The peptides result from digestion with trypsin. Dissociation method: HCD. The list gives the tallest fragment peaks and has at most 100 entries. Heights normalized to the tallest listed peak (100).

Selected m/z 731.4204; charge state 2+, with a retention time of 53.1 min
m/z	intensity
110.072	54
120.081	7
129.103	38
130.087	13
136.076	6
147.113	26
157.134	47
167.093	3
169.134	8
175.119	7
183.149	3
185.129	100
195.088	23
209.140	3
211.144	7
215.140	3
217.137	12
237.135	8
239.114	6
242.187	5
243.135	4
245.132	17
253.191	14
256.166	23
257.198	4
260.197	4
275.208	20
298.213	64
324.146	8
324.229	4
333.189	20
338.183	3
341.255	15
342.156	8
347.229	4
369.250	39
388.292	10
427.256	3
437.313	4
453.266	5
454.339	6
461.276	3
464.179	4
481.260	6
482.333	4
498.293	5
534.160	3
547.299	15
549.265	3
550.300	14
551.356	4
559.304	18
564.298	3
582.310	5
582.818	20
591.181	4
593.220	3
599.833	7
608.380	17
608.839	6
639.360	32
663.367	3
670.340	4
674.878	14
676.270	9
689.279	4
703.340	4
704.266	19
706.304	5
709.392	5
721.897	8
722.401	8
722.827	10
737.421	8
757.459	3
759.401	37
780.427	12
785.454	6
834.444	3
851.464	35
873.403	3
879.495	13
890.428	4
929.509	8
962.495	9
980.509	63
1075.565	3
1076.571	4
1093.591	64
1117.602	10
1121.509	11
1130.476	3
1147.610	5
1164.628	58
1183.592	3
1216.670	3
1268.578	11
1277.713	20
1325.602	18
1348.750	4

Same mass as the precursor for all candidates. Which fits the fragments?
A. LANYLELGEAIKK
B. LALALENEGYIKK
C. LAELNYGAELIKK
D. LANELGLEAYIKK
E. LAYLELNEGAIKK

LALALENEGYIKK, listed as B.

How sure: almost certain, 99%
Fragment matches:
- 129.10: y1-H2O
- 130.09: y1-NH3
- 136.08: imm. Y
- 147.11: y1
- 157.13: a2
- 185.13: b2
- 215.14: internal LE-CO
- 242.19: internal IK
- 243.14: internal LE
- 256.17: internal ALA
- 257.20: y2-H2O
- 275.21: y2
- 298.21: b3
- 341.26: a4
- 369.25: b4
- 388.29: y3
- 427.26: internal LALE
- 454.34: a5
- 464.18: internal NEGY
- 482.33: b5
- 547.30: y9^2
- 551.36: y4
- 582.82: y10^2
- 608.38: y5
- 639.36: y11^2
- 674.88: y12^2
- 737.42: y6
- 834.44: y7-NH3
- 851.46: y7
- 962.50: y8-H2O
- 980.51: y8
- 1076.57: y9-NH3
- 1093.59: y9
- 1147.61: y10-NH3
- 1164.63: y10
- 1277.71: y11
- 1348.75: y12